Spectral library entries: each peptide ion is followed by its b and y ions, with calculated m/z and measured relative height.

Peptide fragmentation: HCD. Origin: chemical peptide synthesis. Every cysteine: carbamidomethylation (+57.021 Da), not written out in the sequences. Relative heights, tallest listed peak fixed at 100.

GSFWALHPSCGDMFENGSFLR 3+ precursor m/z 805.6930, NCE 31
175.1190	42	y1
288.2030	9	y2
478.2085	9	b4
549.2456	11	b5
579.3250	47	y5
662.3297	10	b6
693.3679	100	y6
799.3886	23	b7
808.8452	19	y14^2
822.4105	100	y7
877.3747	17	y15^2
969.4789	71	y8
1062.4750	30	y18^2
1100.5193	25	y9
1272.5677	10	y11
1315.5525	27	b12
1446.5929	16	b13
1616.6832	65	y14

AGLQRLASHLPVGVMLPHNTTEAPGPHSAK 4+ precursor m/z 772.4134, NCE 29
129.0659	1	b2
147.1128	2	y1
242.1499	2	b3
305.1819	5	y3
347.1876	1	y7^2
467.7645	100	b9^2
524.3065	100	b10^2
539.2936	2	y5
572.8329	6	b11^2
596.3151	3	y6
622.3671	9	b12^2
626.6892	5	b18^3
664.7035	3	b19^3
673.8260	4	y13^2
680.6826	42	y20^3
693.3679	23	y7
698.3860	4	b20^3
700.4120	6	b14^2
710.4308	4	b7
718.3773	10	y21^3
722.3524	16	y14^2
764.4050	14	y8
765.9323	11	b15^2
775.0828	3	b22^3
778.8944	5	y15^2
797.4628	12	b8
822.4743	8	b16^2
844.4147	12	y16^2
893.4476	7	y9
893.9489	4	y17^2
922.4596	23	y18^2
934.5217	24	b9
971.9938	10	y19^2
994.4952	7	y10
1020.5202	90	y20^2
1047.6058	33	b10
1077.0623	4	y21^2
1095.5430	6	y11
1209.5858	6	y12
1443.6975	14	y14

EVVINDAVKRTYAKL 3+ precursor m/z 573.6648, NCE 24
132.1019	5	y1
229.1183	26	b2
260.1969	2	y2
328.1867	7	b3
331.2340	1	y3
376.2267	1	y6^2
440.2742	1	y7^2
441.2708	1	b4
489.8084	1	y8^2
525.3269	6	y9^2
582.8404	10	y10^2
595.3450	1	y5
639.8619	59	y11^2
696.4039	68	y12^2
730.3988	1	b13^2
745.9381	100	y13^2
751.4461	1	y6
794.4463	9	b14^2
795.4723	6	y14^2
879.5411	1	y7

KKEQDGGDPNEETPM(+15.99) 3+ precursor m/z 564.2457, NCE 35
129.1022	40	b2^2
166.0532	83	y1
257.1972	2	b2
263.1060	100	y2
315.1663	2	b5^2
364.1537	4	y3
372.1878	1	b7^2
386.2398	1	b3
429.7012	11	b8^2
478.2276	1	b9^2
514.2984	2	b4
535.2491	4	b10^2
599.7704	7	b11^2
629.3253	3	b5
664.2917	6	b12^2
686.3468	1	b6
714.8155	5	b13^2
743.3682	2	b7
763.3419	3	b14^2
858.3952	15	b8
955.4479	1	b9
1069.4908	2	b10

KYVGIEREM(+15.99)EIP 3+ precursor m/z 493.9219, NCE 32
116.0706	100	y1
229.1547	3	y2
292.1656	6	b2
391.2340	4	b3
423.7452	1	b7^2
448.2554	6	b4
488.2665	7	b8^2
561.3395	3	b5
561.7842	17	b9^2
594.8001	7	y10^2
626.3055	49	b10^2
682.8476	7	b11^2
690.3821	1	b6
1251.6038	2	b10

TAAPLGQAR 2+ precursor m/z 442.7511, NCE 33
173.0921	75	b2
175.1190	8	y1
244.1292	11	b3
246.1561	2	y2
272.6637	1	y5^2
321.1901	63	y6^2
341.1819	1	b4
356.7086	6	y7^2
374.2146	2	y3
431.2361	49	y4
544.3202	42	y5
641.3729	100	y6
712.4100	30	y7
783.4471	4	y8

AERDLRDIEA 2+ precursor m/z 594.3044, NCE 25
201.0870	17	b2
219.0975	5	y2
357.1881	4	b3
371.2037	11	b6^2
428.7172	100	b7^2
472.2150	66	b4
485.2592	12	b8^2
494.2645	42	y8^2
549.7805	58	b9^2
558.7858	82	y9^2
585.2991	21	b5
716.3937	57	y6
831.4207	6	y7